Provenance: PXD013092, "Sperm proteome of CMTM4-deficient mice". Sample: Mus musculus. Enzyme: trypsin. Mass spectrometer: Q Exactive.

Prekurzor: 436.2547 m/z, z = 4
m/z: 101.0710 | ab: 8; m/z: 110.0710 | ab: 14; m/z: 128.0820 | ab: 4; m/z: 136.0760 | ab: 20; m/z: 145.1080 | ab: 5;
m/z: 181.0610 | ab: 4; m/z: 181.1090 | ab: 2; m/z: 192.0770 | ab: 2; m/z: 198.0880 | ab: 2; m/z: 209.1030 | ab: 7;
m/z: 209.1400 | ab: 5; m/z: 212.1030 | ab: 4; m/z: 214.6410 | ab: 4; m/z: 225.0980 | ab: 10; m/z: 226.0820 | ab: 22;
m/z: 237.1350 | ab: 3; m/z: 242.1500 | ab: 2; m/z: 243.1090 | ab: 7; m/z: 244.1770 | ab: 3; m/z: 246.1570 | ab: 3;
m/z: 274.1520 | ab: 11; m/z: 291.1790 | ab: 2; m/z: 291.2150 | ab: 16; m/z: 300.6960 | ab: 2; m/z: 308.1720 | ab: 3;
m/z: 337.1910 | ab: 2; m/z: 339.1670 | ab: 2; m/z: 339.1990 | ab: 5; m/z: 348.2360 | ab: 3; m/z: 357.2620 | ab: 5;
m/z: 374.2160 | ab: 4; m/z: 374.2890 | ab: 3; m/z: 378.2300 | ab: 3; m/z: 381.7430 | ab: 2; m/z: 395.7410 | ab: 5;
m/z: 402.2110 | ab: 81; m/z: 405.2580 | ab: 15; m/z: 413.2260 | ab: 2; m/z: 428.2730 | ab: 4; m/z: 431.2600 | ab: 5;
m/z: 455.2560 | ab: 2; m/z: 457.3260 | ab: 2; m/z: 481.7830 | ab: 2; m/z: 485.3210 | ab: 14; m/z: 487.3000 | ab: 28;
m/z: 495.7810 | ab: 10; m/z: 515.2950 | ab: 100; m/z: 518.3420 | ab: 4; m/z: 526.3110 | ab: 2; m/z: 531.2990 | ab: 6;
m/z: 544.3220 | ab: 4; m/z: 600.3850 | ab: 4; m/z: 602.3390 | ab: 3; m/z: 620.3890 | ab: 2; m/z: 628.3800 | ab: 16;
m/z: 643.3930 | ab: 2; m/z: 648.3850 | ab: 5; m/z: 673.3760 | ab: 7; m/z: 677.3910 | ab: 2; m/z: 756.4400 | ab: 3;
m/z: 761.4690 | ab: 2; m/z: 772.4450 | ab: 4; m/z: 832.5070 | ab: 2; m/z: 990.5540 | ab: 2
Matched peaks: 291.22 y1 +K(itraq4), 348.24 y2 +G, 405.26 y3 +G, 518.34 y4 +L, 677.39 b3 +(itraq4)-MK(itraq4)E, 339.20 b3^2, 395.74 b4^2 +I, 431.26 b5^2 +A, 990.55 b6 +E, 495.78 b6^2, 531.30 b7^2 +A, 136.08 immonium Y, 145.11 tag ion
Candidate sequences:
1. (itraq4)-MK(itraq4)EIAEAYLGGK(itraq4)	90%
Modifications: an iTRAQ 4-plex tag on the N-terminus, an iTRAQ 4-plex tag on K2 and an iTRAQ 4-plex tag on K12; Formula: C70[13C]9H132N17[15N]3O21S; Monoisotopic mass: 1740.9810 Da; Mass error: +5.0 ppm; Matched intensity: 19%; Backbone bonds with an ion: 9 of 11; Measured neutral mass: 1740.990 Da
Further peaks fit a co-eluting peptide: (itraq4)-VIQYLAHVASSHK(itraq4) [z=4] - 357.26 b2, 428.27 y2, 485.32 b3, 602.34 y4, 648.39 b4, 673.38 y5, 761.47 b5, 772.45 y6, 832.51 b6